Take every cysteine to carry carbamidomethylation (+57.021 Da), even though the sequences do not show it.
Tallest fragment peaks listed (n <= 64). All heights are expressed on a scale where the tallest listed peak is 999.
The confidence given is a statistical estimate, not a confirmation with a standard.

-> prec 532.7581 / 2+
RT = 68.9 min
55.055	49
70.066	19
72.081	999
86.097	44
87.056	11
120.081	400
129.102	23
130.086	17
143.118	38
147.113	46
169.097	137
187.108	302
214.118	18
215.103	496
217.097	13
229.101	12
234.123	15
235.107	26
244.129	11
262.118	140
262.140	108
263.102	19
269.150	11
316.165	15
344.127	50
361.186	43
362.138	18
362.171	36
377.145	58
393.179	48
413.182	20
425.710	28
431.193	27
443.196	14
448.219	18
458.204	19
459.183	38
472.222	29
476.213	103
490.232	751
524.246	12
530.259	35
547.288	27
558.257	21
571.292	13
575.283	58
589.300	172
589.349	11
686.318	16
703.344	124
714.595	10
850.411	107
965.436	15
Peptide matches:
  VDFNVPMDK (prob. 0.99)
PTMs: none
Precursor mass error: +0.8 ppm
Bond coverage: 8 of 8
Species: Cryptococcus neoformans
Observed mass: 1063.502 Da
Residues whose order the peaks leave open: none
What each peak is:
55.055	49 (?)
70.066	19 (Imm-P)
72.081	999 (Imm-V)
86.097	44 (?)
87.056	11 (Imm-N)
120.081	400 (Imm-F)
129.102	23 (y1-H2O)
130.086	17 (y1-NH3)
143.118	38 (?)
147.113	46 (y1)
169.097	137 (?)
187.108	302 (a2)
214.118	18 (internal NV)
215.103	496 (b2)
217.097	13 (?)
229.101	12 (internal PM)
234.123	15 (internal FN-CO)
235.107	26 (internal DF-CO)
244.129	11 (y2-H2O)
262.118	140 (internal FN)
262.140	108 (y2)
263.102	19 (internal DF)
269.150	11 (?)
316.165	15 (?)
344.127	50 (internal PMD)
361.186	43 (internal FNV)
362.138	18 (?)
362.171	36 (b3)
377.145	58 (internal DFN)
393.179	48 (y3)
413.182	20 (?)
425.710	28 (y7²⁺)
431.193	27 (?)
443.196	14 (internal VPMD)
448.219	18 (a4)
458.204	19 (b4-H2O)
459.183	38 (b4-NH3)
472.222	29 (y4-H2O)
476.213	103 (b4)
490.232	751 (y4)
524.246	12 (parent-NH3²⁺)
530.259	35 (?)
547.288	27 (a5)
558.257	21 (b5-NH3)
571.292	13 (y5-H2O)
575.283	58 (b5)
589.300	172 (y5)
589.349	11 (?)
686.318	16 (y6-NH3)
703.344	124 (y6)
714.595	10 (?)
850.411	107 (y7)
965.436	15 (y8)

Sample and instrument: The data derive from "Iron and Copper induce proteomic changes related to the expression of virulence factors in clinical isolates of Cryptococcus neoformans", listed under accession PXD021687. In terms of species, the sample is from Cryptococcus neoformans VNI. Sample details: strain: clinical isolate 2807 (VNI); material: cytoplasmic protein extract of yeast cells; medium: minimal medium. The protease here was trypsin. These spectra were measured on Q Exactive HF.